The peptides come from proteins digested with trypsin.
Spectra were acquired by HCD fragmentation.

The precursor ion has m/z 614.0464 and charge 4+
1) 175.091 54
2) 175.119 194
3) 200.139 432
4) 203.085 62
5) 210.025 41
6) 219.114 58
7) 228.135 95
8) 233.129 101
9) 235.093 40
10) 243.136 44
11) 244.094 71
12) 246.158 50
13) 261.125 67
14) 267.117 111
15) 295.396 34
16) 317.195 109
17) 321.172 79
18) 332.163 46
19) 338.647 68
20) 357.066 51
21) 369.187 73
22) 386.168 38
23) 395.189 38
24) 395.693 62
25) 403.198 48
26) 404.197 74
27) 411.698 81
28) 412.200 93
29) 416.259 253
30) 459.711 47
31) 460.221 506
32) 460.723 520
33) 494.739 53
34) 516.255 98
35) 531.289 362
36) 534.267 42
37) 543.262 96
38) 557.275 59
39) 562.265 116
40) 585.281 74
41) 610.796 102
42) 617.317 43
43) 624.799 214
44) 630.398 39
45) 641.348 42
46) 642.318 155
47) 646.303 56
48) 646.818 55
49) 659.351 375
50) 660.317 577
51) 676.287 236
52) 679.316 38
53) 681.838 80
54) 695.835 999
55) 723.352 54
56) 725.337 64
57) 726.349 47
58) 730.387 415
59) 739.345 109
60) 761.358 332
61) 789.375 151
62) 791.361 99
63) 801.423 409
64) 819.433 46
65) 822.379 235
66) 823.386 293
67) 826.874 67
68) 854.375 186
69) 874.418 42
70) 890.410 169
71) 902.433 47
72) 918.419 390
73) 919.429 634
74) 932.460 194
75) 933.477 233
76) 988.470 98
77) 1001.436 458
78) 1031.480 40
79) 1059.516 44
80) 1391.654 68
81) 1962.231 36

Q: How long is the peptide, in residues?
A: 23 residues.

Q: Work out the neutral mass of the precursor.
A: A neutral mass of 2452.156 Da follows from (m/z − 1.00728) × 4.

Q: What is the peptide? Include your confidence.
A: VKADRDESSPYAAMMAAQDVAAR (confidence 0.99)

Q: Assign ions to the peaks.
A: y1 +R (175.119), y2 +A (246.158), y3 +A (317.195), y4 +V (416.259), y5 +D (531.289), y6 +Q (659.351), y7 +A (730.387), y8 +A (801.423), y9 +M (932.460), b9 (988.470), b9^2 (494.739), b10^2 +P (543.262), b11^2 +Y (624.799), b12^2 +A (660.317), b13^2 +A (695.835), b14^2 +M (761.358), b15^2 +M (826.874), y6-17 (642.318), y6-18^2 (321.172), b10-18^2 (534.267), internal-AM-28 (175.091), internal-KA (200.139), internal-AM (203.085), internal-PY-28 (233.129), internal-QD (244.094), internal-PY (261.125), internal-PYA (332.163), internal-AAQD (386.168), internal-PYAA (403.198)

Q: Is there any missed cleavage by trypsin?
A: The number of missed sites is 2: after K2 and R5.

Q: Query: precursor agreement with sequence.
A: That is an error of +3.7 ppm, since the calculated m/z is 614.0441.

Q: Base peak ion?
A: m/z 695.835: b13^2, the first 13 residues (VKADRDESSPYAA), charge 2+.